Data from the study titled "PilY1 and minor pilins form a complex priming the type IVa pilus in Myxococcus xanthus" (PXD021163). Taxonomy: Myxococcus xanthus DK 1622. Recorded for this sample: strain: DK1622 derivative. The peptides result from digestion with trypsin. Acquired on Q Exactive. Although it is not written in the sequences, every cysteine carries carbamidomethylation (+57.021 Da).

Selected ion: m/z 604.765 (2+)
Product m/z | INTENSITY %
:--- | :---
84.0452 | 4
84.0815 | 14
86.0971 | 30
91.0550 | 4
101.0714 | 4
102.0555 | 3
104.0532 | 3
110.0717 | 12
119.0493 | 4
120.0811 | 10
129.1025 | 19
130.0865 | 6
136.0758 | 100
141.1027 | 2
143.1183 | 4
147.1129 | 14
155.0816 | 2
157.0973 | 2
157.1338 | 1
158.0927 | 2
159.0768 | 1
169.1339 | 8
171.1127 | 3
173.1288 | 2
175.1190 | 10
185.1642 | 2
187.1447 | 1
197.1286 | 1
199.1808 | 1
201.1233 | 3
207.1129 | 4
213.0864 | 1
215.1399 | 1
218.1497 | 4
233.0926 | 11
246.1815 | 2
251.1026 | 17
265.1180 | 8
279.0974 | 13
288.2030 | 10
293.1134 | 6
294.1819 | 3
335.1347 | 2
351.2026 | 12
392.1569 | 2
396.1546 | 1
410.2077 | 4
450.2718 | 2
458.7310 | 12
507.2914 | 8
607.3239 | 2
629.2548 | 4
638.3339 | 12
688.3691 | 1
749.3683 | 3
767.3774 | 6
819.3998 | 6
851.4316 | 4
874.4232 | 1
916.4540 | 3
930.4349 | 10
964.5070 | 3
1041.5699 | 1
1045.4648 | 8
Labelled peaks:
y(1) 147.1129
y(2) 294.1819
y(3) 351.2026
y(4) 450.2718
y(5) 507.2914
y(6) 638.3339
y(7) 767.3774
y(8) 930.4349
y(9) 1045.4648
b(2) 279.0974
y(1)-H2O 129.1025
y(1)-NH3 130.0865
y(7)-H2O 749.3683
a(2) 251.1026
int. GV 157.0973
int. YE-CO 265.1180
int. YE 293.1134
Imm-E-H2O 84.0452
Imm-K-NH3 84.0815
Imm-E 102.0555
Imm-M 104.0532
Imm-F 120.0811
Imm-Y 136.0758
Candidate: YDYEMGVGFK
Probability: 90%
Modifications: none; Monoisotopic mass: 1207.5220 Da; Cleavages seen: 9 of 9; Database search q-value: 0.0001; Source protein: nicotinate phosphoribosyltransferase (MXAN_5575, Q1D0V9); Location: 65-74